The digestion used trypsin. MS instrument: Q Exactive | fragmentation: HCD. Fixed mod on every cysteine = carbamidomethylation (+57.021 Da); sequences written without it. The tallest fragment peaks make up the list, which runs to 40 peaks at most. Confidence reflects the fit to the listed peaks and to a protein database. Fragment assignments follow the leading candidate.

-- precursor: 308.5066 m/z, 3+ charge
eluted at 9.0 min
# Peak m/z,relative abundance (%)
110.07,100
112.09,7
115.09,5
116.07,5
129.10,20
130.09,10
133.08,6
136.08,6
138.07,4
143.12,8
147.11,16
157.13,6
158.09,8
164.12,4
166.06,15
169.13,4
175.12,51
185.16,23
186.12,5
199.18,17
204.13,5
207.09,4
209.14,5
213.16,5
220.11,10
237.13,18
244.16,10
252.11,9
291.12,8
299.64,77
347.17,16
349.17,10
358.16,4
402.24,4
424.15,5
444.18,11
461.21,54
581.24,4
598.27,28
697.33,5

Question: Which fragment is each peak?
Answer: y1 at 175.12; y3 at 347.17; y4 at 461.21; y5 at 598.27; y5²⁺ at 299.64; y6 at 697.33; y6²⁺ at 349.17; y1-NH3 at 158.09; y4-NH3 at 444.18; y5-NH3 at 581.24; y5-NH3²⁺ at 291.12; a2 at 199.18; IV-CO internal at 185.16; VH-CO internal at 209.14; IV internal at 213.16; VH internal at 237.13; HN internal at 252.11; HNGD internal at 424.15; immonium H at 110.07; immonium R-NH3 at 112.09

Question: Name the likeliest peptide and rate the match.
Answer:
1. IIVHNGDR, probability 99%

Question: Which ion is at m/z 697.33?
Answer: Ion: y6. m/z: 697.33. Corresponds to the last 6 residues (VHNGDR), charge 1+.

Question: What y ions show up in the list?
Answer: y1, y3, y4, y5 and y6.